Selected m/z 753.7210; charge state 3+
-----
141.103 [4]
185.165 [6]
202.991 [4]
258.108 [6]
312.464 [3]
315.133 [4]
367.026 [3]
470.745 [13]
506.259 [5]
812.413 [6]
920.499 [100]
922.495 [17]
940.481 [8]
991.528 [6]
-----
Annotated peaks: a2 185.165 | internal-AAD 258.108 | b11 812.413 | y10 920.499 | b13 940.481 | y11 991.528
Candidates, best first:
#1 LVTGAGGAGGAAGAADAAPAPGATPGPR [toss-up, 60%]

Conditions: Species in the dataset: Spodoptera frugiperda and Trichoplusia ni. Peptides were produced with trypsin as the protease. Fragment peaks have been charge-reduced to 1+ wherever their charge could be determined.